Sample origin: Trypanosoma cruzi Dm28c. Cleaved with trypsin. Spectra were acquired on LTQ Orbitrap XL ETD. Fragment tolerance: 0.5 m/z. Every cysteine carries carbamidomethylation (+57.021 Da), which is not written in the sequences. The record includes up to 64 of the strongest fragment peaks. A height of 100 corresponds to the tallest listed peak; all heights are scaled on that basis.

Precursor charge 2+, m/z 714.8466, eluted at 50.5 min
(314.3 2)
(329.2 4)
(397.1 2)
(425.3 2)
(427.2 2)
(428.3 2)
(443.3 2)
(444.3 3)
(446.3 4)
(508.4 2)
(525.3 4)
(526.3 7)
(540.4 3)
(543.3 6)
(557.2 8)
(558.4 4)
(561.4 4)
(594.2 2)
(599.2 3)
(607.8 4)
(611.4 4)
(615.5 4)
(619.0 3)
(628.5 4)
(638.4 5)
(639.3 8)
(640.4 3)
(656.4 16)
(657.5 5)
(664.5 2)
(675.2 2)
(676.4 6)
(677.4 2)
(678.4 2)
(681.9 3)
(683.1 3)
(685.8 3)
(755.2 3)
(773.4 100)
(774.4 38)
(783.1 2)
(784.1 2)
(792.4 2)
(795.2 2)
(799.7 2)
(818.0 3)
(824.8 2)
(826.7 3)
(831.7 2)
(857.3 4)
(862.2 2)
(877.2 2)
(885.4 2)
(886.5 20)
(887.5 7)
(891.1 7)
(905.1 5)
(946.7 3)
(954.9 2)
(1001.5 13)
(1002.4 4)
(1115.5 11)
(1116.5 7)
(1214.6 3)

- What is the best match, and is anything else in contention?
  VDVNDLPDDLGEK 99%

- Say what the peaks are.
  314.3 b(3)+; 446.3 y(4)+; 525.3 b(5)-H2O+; 526.3 b(5)-NH3+; 561.4 y(5)+; 607.8 y(11)++; 638.4 b(6)-H2O+; 639.3 b(6)-NH3+; 640.4 b(6)-NH3+ isotope; 656.4 b(6)+; 657.5 b(6)+ isotope; 676.4 y(6)+; 677.4 y(6)+ isotope; 773.4 y(7)+; 774.4 y(7)+ isotope; 886.5 y(8)+; 887.5 y(8)+ isotope; 1001.5 y(9)+; 1002.4 y(9)+ isotope; 1115.5 y(10)+; 1116.5 y(10)+ isotope; 1214.6 y(11)+

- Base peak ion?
  The ion observed at m/z 773.4 is y(7)+. It represents the last 7 residues (PDDLGEK), charge 1+.

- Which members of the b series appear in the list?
  b3 and b6.

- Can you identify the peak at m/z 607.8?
  m/z 607.8 is due to y(11)++, that is, the last 11 residues (VNDLPDDLGEK), charge 2+.